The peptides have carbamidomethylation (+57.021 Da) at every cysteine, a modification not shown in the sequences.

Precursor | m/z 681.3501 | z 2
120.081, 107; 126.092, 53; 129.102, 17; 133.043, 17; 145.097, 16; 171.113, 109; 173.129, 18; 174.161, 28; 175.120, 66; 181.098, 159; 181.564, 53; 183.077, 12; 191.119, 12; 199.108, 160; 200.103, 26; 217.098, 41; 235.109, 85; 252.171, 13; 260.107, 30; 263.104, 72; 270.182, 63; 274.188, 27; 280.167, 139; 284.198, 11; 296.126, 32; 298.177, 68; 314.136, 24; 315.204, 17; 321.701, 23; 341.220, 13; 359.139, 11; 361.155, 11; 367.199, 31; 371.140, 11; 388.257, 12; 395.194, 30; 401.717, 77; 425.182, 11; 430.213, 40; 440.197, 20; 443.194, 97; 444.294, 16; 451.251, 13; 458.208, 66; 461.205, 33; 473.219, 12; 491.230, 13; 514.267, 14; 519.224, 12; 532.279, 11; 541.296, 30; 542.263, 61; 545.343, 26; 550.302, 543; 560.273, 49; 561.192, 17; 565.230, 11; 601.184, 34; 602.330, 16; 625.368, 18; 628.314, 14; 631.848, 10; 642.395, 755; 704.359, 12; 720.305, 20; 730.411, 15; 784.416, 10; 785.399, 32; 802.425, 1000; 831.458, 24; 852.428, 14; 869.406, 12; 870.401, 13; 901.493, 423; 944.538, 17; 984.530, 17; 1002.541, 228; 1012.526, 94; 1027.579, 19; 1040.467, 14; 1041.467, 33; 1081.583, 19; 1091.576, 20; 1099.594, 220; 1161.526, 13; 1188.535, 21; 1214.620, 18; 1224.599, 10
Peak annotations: 802.43 = y6 | 642.40 = y5 | 550.30 = y9(2+) | 901.49 = y7 | 1002.54 = y8 | 1099.59 = y9 | 199.11 = PT internal | 181.10 = PT-18 internal | 280.17 = PTV-18 internal | 171.11 = PT-28 internal | 120.08 = immonium F | 443.19 = b4-18 | 235.11 = a2 | 401.72 = y6(2+) | 263.10 = b2 | 298.18 = PTV internal | 458.21 = PTVC internal | 175.12 = y1 | 270.18 = K[Acetyl]V internal | 542.26 = b5-18 | 126.09 = immonium K(ac)-17 | 560.27 = b5 | 461.21 = b4 | 296.13 = DPT-18 internal | 785.40 = y6-17 | 260.11 = VC internal | 541.30 = y9-18(2+) | 274.19 = y2 | 545.34 = y4 | 314.14 = DPT internal | 321.70 = y5(2+) | 720.31 = b6 | 1081.58 = y9-18 | 625.37 = y5-17 | 1214.62 = y10 | 984.53 = y8-18 | 133.04 = immonium C(cam) | 444.29 = y3 | 451.25 = y7(2+) | 361.16 = TVC internal | 532.28 = a5 | 359.14 = CPT internal | 784.42 = y6-18
What it could be:
1. FDPTVCPTK[Acetyl]VR, secure, 99%
Modified residues: acetylation on K9 | Molecular formula: C60H96N16O18S | Monoisotopic mass: 1360.6809 Da | Explained intensity: 85% | Bond coverage: 10 of 10 | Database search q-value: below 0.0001 | From protein: Glutamine-dependent NAD(+) synthetase (QNS1, P38795) | Taxon: Saccharomyces cerevisiae | Order not fixed by the main ion series: none

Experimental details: Taxonomy: Saccharomyces cerevisiae. Experimental condition: material: cells; medium: medium lacking leucine and uracil. Digestion of the proteins employed trypsin. Setup: Orbitrap Eclipse, HCD.